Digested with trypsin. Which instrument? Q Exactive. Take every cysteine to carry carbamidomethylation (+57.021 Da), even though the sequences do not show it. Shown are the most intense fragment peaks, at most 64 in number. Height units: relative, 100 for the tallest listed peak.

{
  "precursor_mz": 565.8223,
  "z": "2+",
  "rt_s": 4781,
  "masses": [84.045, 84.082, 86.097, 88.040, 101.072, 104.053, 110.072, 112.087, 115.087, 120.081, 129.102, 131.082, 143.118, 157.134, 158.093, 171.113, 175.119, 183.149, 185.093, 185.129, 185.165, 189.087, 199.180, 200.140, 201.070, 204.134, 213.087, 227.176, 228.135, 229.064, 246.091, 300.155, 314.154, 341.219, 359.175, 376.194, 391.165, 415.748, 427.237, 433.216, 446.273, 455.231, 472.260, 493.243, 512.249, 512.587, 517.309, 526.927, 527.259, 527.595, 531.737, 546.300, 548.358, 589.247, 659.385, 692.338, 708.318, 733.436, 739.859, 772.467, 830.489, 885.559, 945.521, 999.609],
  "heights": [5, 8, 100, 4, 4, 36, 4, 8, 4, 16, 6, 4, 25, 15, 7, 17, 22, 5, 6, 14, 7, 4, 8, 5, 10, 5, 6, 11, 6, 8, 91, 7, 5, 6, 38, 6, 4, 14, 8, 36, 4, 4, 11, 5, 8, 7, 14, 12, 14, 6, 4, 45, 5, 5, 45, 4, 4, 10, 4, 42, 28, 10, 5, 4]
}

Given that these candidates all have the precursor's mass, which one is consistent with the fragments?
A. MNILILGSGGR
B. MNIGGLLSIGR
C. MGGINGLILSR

Answer: A
Per candidate, the matched b and y ions number 10 for A, 6 for B and 6 for C.

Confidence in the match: 99%
Assignments: 175.12 (y1+) | 376.19 (y4+) | 433.22 (y5+) | 546.30 (y6+) | 659.39 (y7+) | 772.47 (y8+) | 885.56 (y9+) | 246.09 (b2+) | 359.18 (b3+) | 472.26 (b4+) | 158.09 (y1-NH3+) | 229.06 (b2-NH3+) | 455.23 (b4-NH3+) | 143.12 (int. LG-CO) | 171.11 (int. LG) | 199.18 (int. IL-CO) | 200.14 (int. NI-CO) | 227.18 (int. IL) | 228.14 (int. NI) | 341.22 (int. NIL) | 86.10 (L/I immonium) | 104.05 (M immonium) | 112.09 (R-NH3 immonium)